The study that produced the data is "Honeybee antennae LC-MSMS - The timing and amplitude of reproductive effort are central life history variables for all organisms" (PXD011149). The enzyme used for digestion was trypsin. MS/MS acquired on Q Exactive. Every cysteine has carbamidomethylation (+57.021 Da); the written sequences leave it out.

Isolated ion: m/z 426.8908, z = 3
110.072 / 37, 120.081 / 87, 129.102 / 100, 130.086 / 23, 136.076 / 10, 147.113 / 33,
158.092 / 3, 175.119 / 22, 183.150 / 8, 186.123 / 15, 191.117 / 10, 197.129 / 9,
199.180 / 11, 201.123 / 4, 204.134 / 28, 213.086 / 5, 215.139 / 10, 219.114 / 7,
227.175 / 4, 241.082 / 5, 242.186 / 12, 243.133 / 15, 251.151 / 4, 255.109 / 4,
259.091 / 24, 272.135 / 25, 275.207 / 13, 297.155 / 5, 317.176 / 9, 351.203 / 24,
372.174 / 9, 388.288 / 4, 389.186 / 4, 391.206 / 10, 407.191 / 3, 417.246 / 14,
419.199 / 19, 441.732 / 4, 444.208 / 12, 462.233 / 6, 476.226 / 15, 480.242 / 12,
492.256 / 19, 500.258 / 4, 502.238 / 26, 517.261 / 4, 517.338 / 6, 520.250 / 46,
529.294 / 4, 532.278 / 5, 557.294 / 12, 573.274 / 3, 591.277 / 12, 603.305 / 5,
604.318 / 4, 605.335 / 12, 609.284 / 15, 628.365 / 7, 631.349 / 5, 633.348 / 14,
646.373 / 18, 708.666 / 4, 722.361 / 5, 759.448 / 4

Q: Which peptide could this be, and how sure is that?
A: GKEEILEEFGK 0.99

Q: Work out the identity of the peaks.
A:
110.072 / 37 ?, 120.081 / 87 F immonium, 129.102 / 100 y1-H2O, 130.086 / 23 y1-NH3, 136.076 / 10 ?, 147.113 / 33 y1,
158.092 / 3 ?, 175.119 / 22 ?, 183.150 / 8 ?, 186.123 / 15 b2, 191.117 / 10 ?, 197.129 / 9 ?,
199.180 / 11 ?, 201.123 / 4 ?, 204.134 / 28 y2, 213.086 / 5 ?, 215.139 / 10 ?, 219.114 / 7 ?,
227.175 / 4 ?, 241.082 / 5 ?, 242.186 / 12 ?, 243.133 / 15 ?, 251.151 / 4 ?, 255.109 / 4 ?,
259.091 / 24 ?, 272.135 / 25 ?, 275.207 / 13 ?, 297.155 / 5 b3-H2O, 317.176 / 9 ?, 351.203 / 24 y3,
372.174 / 9 int. EEI, 388.288 / 4 ?, 389.186 / 4 ?, 391.206 / 10 b7-H2O^2+, 407.191 / 3 ?, 417.246 / 14 ?,
419.199 / 19 ?, 441.732 / 4 ?, 444.208 / 12 b4, 462.233 / 6 y4-H2O, 476.226 / 15 ?, 480.242 / 12 y4,
492.256 / 19 ?, 500.258 / 4 ?, 502.238 / 26 ?, 517.261 / 4 ?, 517.338 / 6 ?, 520.250 / 46 ?,
529.294 / 4 a5, 532.278 / 5 ?, 557.294 / 12 b5, 573.274 / 3 ?, 591.277 / 12 y5-H2O, 603.305 / 5 ?,
604.318 / 4 ?, 605.335 / 12 ?, 609.284 / 15 y5, 628.365 / 7 ?, 631.349 / 5 ?, 633.348 / 14 ?,
646.373 / 18 ?, 708.666 / 4 ?, 722.361 / 5 y6, 759.448 / 4 ?